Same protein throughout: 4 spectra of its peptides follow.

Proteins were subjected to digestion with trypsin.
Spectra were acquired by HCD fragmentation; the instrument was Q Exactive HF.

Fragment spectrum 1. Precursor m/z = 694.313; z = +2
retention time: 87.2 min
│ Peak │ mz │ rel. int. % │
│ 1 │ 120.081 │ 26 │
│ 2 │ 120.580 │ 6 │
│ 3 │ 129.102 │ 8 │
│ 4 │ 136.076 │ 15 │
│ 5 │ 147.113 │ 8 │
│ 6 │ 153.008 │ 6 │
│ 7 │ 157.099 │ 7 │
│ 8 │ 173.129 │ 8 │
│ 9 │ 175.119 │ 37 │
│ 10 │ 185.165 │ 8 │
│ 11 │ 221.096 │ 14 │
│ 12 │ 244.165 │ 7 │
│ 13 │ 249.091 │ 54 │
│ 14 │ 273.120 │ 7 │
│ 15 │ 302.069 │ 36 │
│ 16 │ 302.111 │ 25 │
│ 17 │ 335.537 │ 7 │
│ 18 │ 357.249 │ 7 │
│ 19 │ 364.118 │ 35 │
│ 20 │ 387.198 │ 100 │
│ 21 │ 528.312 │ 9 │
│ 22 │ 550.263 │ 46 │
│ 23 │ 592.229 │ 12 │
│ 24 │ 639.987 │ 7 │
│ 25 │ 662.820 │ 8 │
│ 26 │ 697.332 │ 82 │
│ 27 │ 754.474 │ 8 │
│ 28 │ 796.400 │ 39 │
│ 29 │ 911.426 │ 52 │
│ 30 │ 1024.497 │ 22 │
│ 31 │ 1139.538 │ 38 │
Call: M[Oxidation]TDLDVFYPDR (0.99)
Identified fragments:
120.081 → imm. F
136.076 → imm. Y
175.119 → y1+
221.096 → a2+
249.091 → b2+
273.120 → y2-NH3+
364.118 → b3+
387.198 → y3+
550.263 → y4+
592.229 → b5+
697.332 → y5+
796.400 → y6+
911.426 → y7+
1139.538 → y9+

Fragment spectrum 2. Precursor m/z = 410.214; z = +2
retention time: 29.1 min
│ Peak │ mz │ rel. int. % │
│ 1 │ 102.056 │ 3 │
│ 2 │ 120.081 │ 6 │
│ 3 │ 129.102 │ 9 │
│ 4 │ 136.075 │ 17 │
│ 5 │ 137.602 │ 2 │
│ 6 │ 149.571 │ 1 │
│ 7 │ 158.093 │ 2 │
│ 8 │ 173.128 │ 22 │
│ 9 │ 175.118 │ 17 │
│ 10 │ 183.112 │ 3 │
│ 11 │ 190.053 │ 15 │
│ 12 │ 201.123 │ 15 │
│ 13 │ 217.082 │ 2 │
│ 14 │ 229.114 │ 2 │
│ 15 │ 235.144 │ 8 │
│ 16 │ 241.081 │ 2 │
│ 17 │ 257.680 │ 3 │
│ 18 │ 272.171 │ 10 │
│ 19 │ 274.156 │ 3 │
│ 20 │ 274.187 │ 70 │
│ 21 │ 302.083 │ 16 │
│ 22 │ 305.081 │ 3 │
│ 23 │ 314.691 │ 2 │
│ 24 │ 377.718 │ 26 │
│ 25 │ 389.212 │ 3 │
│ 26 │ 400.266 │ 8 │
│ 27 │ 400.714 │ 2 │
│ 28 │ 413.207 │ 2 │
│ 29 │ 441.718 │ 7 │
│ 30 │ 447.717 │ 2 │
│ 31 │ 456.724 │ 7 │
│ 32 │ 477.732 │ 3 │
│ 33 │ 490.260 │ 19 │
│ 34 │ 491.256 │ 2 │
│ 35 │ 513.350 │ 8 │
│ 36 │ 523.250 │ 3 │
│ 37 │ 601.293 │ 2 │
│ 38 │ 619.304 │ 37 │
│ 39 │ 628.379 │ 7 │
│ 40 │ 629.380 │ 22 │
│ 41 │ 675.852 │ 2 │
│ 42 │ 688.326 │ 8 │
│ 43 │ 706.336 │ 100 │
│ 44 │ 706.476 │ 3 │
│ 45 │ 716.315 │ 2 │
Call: ISETDVR (0.99)
Identified fragments:
102.056 → imm. E
158.093 → y1-NH3+
173.128 → a2+
175.118 → y1+
183.112 → b2-H2O+
201.123 → b2+
217.082 → int. SE
274.187 → y2+
389.212 → y3+
413.207 → b4-H2O+
490.260 → y4+
601.293 → y5-H2O+
619.304 → y5+
688.326 → y6-H2O+
706.336 → y6+

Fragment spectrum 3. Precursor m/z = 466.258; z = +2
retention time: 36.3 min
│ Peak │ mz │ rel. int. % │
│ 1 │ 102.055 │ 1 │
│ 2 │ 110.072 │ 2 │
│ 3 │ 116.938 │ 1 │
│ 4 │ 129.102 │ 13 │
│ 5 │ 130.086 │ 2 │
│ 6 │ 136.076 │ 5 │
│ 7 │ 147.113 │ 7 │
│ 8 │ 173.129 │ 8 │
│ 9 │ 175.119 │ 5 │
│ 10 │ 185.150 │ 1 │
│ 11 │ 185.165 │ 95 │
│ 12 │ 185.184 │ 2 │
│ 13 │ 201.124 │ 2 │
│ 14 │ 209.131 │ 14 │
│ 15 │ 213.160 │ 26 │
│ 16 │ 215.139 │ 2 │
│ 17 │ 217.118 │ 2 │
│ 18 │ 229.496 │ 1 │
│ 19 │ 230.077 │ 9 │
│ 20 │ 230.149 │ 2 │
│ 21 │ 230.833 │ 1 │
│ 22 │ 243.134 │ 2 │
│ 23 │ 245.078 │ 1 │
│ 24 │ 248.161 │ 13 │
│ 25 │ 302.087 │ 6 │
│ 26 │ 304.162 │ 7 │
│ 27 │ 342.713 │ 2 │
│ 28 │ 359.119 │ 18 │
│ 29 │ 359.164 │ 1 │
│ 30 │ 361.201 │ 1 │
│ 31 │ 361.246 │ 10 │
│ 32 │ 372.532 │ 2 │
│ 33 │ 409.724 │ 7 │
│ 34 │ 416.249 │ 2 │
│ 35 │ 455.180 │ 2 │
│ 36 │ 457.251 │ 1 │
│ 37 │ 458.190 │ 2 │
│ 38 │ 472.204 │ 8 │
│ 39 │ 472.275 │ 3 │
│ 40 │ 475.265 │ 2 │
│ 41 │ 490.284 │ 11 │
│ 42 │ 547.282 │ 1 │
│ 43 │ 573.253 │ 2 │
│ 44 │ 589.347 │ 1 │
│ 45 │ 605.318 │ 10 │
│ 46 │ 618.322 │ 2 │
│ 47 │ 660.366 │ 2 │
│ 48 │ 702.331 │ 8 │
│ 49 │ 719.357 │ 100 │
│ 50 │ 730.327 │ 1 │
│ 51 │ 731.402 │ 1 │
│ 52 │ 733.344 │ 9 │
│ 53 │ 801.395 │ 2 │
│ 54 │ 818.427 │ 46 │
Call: IVNDELTK (0.99)
Identified fragments:
102.055 → imm. E
129.102 → y1-H2O+
130.086 → y1-NH3+
147.113 → y1+
185.165 → a2+
213.160 → b2+
215.139 → int. LT
230.077 → int. ND
230.149 → y2-H2O+
243.134 → int. EL
245.078 → int. DE
248.161 → y2+
359.119 → int. NDE
361.246 → y3+
457.251 → precursor-H2O++
458.190 → int. VNDE
472.204 → int. NDEL
472.275 → y4-H2O+
490.284 → y4+
605.318 → y5+
702.331 → y6-NH3+
719.357 → y6+
801.395 → y7-NH3+
818.427 → y7+

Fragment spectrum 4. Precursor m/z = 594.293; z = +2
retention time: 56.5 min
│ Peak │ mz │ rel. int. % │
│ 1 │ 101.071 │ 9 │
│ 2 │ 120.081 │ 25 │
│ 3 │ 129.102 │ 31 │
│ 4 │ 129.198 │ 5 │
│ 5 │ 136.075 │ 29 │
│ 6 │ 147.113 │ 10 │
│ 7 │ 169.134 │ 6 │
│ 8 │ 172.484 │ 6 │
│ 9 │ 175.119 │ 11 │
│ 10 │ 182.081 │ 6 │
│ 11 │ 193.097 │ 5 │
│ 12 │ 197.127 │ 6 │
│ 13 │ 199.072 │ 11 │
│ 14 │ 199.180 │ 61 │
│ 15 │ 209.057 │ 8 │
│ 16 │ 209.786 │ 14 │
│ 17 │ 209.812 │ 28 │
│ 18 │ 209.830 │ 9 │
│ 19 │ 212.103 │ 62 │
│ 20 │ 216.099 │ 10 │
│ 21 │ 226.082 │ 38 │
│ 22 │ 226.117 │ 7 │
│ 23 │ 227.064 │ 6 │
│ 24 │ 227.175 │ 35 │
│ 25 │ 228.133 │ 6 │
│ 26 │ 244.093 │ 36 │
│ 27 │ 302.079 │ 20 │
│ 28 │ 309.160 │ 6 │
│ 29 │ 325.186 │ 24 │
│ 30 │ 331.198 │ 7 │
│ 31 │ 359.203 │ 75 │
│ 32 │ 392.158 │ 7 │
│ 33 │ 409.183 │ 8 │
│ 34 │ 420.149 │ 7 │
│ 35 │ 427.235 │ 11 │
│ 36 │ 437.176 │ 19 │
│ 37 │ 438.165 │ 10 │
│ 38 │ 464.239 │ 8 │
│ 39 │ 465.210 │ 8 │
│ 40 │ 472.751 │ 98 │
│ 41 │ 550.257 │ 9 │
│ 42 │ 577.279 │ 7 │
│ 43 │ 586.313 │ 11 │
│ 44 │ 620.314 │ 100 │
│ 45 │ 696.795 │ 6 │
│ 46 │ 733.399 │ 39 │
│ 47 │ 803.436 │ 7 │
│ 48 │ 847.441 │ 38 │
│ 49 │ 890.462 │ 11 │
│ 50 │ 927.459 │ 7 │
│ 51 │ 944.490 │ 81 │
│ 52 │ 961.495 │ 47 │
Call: ENPNLFNPSR (0.99)
Identified fragments:
120.081 → imm. F
175.119 → y1+
212.103 → int. NP
216.099 → a2+
226.082 → b2-H2O+
227.064 → b2-NH3+
228.133 → int. NL
244.093 → b2+
325.186 → int. PNL
359.203 → y3+
437.176 → b4-H2O+
438.165 → b4-NH3+
464.239 → y8-NH3++
472.751 → y8++
550.257 → b5-H2O+
620.314 → y5+
733.399 → y6+
847.441 → y7+
927.459 → y8-NH3+
944.490 → y8+

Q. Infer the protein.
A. Signal recognition particle protein (ffh, A0A3Q8CKH7, Liquorilactobacillus hordei).

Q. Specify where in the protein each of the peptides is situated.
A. ISETDVR (23-29), IVNDELTK (78-85), MTDLDVFYPDR (280-290), ENPNLFNPSR (389-398).

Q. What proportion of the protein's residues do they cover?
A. They account for 36 of the protein's 477 residues (8%).